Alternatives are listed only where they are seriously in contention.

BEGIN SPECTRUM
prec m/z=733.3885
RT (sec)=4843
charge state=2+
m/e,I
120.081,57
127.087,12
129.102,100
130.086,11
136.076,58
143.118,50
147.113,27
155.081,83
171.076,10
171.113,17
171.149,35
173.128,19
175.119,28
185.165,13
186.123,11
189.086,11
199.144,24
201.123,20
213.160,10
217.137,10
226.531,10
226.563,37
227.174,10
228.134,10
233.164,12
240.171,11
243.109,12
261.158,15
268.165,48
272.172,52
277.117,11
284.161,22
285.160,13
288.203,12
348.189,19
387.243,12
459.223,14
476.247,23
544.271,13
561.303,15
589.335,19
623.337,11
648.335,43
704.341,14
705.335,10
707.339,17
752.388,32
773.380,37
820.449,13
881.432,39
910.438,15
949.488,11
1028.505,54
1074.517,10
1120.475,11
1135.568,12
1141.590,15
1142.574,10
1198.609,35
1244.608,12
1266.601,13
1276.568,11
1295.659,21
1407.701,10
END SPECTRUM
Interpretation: AVPGLFEYIQSNK
Reliability: 0.99
Modifications: none | Formula: C68H104N16O20 | Calculated mass: 1464.7613 Da | Precursor mass error: +0.8 ppm | Explained intensity: 57% | From protein: Methyl-accepting transducer domain-containing protein (Ferpe_1331, H9UD15) | Measured neutral mass: 1464.762 Da | Order taken from the database: A1-V2
Labelled peaks:
imm(F) 120.081
int(PG-CO) 127.087
y(1)-H2O 129.102
y(1)-NH3 130.086
imm(Y) 136.076
a(2) 143.118
y(1) 147.113
int(PG) 155.081
b(2) 171.113
a(3) 240.171
y(2) 261.158
b(3) 268.165
int(FE) 277.117
y(3) 348.189
y(4)-NH3 459.223
y(4) 476.247
y(5) 589.335
y(11)^2+ 648.335
int(PGLFEY) 707.339
y(6) 752.388
y(7) 881.432
y(8) 1028.505
y(9) 1141.590
y(10) 1198.609
y(11) 1295.659

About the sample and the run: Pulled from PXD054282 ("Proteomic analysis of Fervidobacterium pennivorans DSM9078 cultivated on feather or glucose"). The specimen is from Fervidobacterium pennivorans DSM 9078. Conditions of this sample: strain: DSM 9078; genome: CP003260. Proteins were digested with trypsin. Data were collected on Orbitrap Exploris 480.